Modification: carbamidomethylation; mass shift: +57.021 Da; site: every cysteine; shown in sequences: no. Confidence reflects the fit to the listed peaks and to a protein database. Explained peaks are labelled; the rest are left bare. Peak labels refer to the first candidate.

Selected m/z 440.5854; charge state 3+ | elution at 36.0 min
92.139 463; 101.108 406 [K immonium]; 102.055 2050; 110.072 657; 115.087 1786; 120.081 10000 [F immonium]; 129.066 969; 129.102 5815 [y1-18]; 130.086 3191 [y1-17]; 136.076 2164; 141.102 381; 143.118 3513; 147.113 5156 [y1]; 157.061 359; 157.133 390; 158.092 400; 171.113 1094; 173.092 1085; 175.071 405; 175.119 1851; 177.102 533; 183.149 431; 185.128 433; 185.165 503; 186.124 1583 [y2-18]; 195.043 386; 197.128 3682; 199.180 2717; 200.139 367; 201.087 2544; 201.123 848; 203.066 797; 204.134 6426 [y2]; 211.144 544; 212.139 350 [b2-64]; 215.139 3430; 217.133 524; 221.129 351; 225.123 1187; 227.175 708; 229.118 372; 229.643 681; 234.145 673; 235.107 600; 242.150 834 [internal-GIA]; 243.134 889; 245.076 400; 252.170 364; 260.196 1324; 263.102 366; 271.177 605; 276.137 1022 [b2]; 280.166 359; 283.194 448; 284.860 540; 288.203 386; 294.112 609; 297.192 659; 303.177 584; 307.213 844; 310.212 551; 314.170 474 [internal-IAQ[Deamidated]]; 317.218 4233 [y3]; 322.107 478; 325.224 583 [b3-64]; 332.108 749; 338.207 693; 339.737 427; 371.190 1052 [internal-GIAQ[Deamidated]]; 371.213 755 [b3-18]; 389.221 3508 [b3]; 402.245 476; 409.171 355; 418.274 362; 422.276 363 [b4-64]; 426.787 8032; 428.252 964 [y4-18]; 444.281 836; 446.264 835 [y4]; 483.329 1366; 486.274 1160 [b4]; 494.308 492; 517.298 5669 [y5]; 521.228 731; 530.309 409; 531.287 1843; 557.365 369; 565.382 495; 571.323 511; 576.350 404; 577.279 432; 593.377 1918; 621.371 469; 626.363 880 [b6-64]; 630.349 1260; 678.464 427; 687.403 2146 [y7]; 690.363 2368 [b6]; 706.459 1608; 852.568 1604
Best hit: M[Oxidation]KLPFGIAQ[Deamidated]IGK 99%
Mods: oxidation on M1 and deamidation on Q9
Molecular formula: C61H102N14O16S
Calculated mass: 1318.7319 Da
Error: +1.9 ppm
Matched intensity: 44%
Protein: Glycine--tRNA ligase (glyQS, F4LW59)
Protein positions: 189-200
Stretches of unproven order: M1-K2

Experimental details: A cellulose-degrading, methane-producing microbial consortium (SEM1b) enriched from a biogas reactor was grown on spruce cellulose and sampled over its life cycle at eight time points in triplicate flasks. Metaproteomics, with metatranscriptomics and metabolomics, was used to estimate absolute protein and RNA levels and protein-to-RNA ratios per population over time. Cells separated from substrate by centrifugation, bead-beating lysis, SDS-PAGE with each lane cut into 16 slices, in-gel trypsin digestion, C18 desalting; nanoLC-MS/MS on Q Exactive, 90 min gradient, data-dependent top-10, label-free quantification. The sample: organism: SEM1b microbial consortium (Ruminiclostridium thermocellum, Coprothermobacter proteolyticus, Methanothermobacter thermautotrophicus and others); material: cells from culture; medium: spruce cellulose medium; time: 23 h. Enzyme used for proteolysis: trypsin. Tandem mass spectra were obtained on Q Exactive by means of HCD fragmentation.